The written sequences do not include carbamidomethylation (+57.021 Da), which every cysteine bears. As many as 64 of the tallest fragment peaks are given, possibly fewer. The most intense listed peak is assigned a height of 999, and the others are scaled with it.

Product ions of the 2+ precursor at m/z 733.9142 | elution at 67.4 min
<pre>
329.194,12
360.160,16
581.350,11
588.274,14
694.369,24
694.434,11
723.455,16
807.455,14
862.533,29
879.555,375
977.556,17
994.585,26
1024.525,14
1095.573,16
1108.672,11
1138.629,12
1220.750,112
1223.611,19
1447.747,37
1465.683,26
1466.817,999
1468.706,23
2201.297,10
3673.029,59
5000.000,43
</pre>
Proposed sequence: MDILDPAILRPGR
Assignment confidence: 0.90
Modified residues: none
Theoretical neutral mass: 1465.8075 Da
Precursor error: +4.3 ppm
Intensity explained: 84%
Bond coverage: 5 of 12
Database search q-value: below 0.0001
Order not shown by the fragments: M1-D2, P6-R10, P11-R13
Labelled peaks: 329.19 is y3, 360.16 is b3, 581.35 is y5-NH3, 588.27 is b5, 694.43 is y6-NH3, 862.53 is y8-NH3, 879.56 is y8, 977.56 is y9-NH3, 994.59 is y9, 1138.63 is b10, 1220.75 is y11, 1466.82 is precursor

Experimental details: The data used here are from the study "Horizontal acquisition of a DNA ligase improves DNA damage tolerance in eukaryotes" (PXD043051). organism=Adineta vaga. Recorded for this sample: material: whole animal soluble protein extract. Protein digestion was performed with trypsin. Measured on timsTOF Pro.